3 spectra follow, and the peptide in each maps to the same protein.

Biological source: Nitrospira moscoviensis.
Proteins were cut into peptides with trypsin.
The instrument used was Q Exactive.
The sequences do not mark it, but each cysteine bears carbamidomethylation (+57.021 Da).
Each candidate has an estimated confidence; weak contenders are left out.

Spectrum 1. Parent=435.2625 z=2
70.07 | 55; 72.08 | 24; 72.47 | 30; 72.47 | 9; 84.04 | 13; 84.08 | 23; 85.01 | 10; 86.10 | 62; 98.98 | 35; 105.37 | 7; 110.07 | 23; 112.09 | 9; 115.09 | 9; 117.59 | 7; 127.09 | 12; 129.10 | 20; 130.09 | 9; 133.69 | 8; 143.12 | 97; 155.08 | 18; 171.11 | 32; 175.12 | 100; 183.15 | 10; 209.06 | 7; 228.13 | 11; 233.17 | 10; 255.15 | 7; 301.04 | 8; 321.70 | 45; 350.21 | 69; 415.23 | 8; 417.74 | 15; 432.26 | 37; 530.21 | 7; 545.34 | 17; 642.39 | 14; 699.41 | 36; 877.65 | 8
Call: GLGPIKER 99%
Identified fragments: immonium P (70.07), immonium E-H2O (84.04), immonium K-NH3 (84.08), immonium L/I (86.10), immonium R-NH3 (112.09), internal GP-CO (127.09), a(2) (143.12), internal GP (155.08), b(2) (171.11), y(1) (175.12), b(3) (228.13), y(5) 2+ (321.70), y(6) 2+ (350.21), y(3)-NH3 (415.23), y(3) (432.26), y(4) (545.34), y(5) (642.39), y(6) (699.41)

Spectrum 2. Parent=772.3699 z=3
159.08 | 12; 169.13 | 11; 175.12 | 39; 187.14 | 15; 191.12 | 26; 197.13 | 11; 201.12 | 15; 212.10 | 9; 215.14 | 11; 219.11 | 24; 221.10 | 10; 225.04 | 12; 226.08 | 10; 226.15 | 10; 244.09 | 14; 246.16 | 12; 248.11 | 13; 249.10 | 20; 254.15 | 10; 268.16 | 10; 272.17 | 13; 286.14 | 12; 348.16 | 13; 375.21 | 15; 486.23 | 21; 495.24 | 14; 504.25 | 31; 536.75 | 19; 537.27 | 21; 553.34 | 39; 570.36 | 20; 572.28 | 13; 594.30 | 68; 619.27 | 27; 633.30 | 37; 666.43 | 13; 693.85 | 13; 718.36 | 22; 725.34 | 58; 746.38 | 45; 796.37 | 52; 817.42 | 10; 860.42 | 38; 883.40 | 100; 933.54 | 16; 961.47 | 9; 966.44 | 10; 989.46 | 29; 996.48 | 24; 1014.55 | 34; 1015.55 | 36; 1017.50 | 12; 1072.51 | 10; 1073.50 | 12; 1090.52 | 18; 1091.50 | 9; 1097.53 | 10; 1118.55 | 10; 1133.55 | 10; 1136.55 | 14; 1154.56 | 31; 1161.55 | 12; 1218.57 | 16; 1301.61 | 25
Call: RAEEFLNETAGTLSAMGYQAR 99%
Identified fragments: internal GT (159.08), y(1) (175.12), internal TL-CO (187.14), internal TL-H2O (197.13), internal LS (201.12), internal TL (215.14), internal NE-H2O (226.08), internal NE (244.09), y(2) (246.16), b(4) (486.23), b(8) 2+ (495.24), b(9)-H2O 2+ (536.75), b(10)-H2O 2+ (572.28), y(5) (594.30), b(5) (633.30), y(6) (725.34), b(6) (746.38), y(7) (796.37), b(7) (860.42), y(8) (883.40), a(8) (961.47), b(8) (989.46), y(9) (996.48), b(9)-H2O (1072.51), b(9)-H2O 13C (1073.50), b(9) (1090.52), y(10) (1097.53), a(10) (1133.55), y(11)-H2O (1136.55), y(11) (1154.56), b(10) (1161.55), b(11) (1218.57), b(12)-H2O (1301.61)

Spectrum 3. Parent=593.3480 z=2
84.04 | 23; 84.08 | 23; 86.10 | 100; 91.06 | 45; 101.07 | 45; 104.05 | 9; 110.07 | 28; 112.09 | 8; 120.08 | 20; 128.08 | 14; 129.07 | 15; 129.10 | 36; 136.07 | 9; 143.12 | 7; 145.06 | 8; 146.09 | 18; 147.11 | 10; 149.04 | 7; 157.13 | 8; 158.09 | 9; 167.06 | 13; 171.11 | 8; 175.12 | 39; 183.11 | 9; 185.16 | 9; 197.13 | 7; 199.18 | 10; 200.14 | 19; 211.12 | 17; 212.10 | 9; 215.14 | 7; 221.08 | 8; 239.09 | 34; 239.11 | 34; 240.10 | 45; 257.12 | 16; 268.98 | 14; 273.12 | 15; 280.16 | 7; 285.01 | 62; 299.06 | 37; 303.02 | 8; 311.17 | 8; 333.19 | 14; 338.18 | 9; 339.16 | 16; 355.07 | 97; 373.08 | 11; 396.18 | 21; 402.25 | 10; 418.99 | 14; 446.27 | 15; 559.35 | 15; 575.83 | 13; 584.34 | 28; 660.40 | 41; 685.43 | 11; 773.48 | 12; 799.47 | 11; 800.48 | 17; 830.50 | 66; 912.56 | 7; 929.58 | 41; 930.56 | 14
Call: QQVGLTLLGTR 99%
Identified fragments: immonium Q-NH3 (84.04), immonium L/I (86.10), a(1) (101.07), immonium R-NH3 (112.09), internal GL-CO (143.12), y(1)-NH3 (158.09), internal GL (171.11), y(1) (175.12), internal LT-H2O (197.13), internal LT (215.14), b(2)-H2O (239.11), b(2)-NH3 (240.10), b(2) (257.12), y(3) (333.19), b(3)-H2O (338.18), b(3)-NH3 (339.16), b(4)-NH3 (396.18), y(4) (446.27), y(5) (559.35), prec-H2O 2+ (584.34), y(6) (660.40), y(7) (773.48), y(8) (830.50), y(9)-NH3 (912.56), y(9) (929.58)

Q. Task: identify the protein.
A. Putative Universal stress protein (NITMOv2_3831, A0A0K2GGY3).

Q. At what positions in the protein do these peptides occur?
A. QQVGLTLLGTR (103-113), GLGPIKER (114-121), RAEEFLNETAGTLSAMGYQAR (209-229).

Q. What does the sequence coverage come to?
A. They account for 40 of the protein's 287 residues (14%).